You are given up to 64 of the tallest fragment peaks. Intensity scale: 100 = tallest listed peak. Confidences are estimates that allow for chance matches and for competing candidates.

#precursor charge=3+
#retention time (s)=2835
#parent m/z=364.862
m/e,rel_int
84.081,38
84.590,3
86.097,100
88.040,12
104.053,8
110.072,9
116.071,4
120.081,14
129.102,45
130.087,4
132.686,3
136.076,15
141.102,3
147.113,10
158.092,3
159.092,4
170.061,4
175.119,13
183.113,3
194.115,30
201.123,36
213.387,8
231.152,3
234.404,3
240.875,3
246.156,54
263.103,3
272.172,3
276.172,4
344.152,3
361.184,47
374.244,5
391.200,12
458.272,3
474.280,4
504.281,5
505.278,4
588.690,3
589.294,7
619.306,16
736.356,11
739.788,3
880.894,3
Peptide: DIKFDIDAR, firm
Cleavages seen: 6 of 8
Measured neutral mass: 1091.564 Da
Fragment ions: K-NH3 immonium (84.08), L/I immonium (86.10), a1 (88.04), F immonium (120.08), y1-NH3 (158.09), y1 (175.12), a2 (201.12), y2 (246.16), internal FD (263.10), internal KF (276.17), y3-NH3 (344.15), y3 (361.18), internal KFD (391.20), b4 (504.28), y5 (589.29), b5 (619.31), y6 (736.36)

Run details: Origin (species): Maribacter sp. MAR_2009_72. Sample conditions: strain: MAR_2009_72 (DSM 29384); material: cells; medium: HaHa_100V with 0.3 g/L casamino acids; treatment: galactose; dose: 2 g/L; time: harvest at OD600 0.25. Proteolysis: trypsin. Note that the data were acquired on Q Exactive HF with HCD fragmentation.